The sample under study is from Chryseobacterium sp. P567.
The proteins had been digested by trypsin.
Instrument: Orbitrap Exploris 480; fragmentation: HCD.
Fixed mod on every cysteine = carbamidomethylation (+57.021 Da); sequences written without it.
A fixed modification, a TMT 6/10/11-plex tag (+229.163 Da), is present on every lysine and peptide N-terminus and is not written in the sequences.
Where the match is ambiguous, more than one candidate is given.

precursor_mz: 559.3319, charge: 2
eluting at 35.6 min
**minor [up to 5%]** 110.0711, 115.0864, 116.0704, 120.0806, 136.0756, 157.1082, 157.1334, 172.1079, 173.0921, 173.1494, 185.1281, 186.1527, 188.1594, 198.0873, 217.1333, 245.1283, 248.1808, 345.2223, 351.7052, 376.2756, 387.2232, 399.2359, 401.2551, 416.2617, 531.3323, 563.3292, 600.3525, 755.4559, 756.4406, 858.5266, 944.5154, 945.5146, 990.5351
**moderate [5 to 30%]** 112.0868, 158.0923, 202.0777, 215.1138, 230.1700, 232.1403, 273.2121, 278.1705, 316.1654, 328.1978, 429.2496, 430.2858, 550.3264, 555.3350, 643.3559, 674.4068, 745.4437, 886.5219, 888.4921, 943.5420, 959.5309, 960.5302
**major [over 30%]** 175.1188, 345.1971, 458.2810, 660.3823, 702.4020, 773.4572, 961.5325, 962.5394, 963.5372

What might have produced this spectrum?
DLPFALGR, 0.99

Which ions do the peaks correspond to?
b1	345.1971
b2	458.2810
b4	702.4020
y6	660.3823
y1	175.1188
cleaved tag	230.1700
a2	430.2858
y1-NH3	158.0923
y2-NH3	215.1138
b6	886.5219
internal PFA	316.1654
a4	674.4068
y3-NH3	328.1978
immonium R-NH3	112.0868
b7	943.5420
parent-H2O 2+	550.3264
y2	232.1403
internal LPFA	429.2496
y6-NH3	643.3559
b3	555.3350
y4	416.2617
internal PF	245.1283
y5	563.3292
a6	858.5266
internal PF-CO	217.1333
y7-NH3	756.4406
y3	345.2223
immonium F	120.0806
y4-NH3	399.2359
y1-H2O	157.1082
internal AL-CO	157.1334
internal AL	185.1281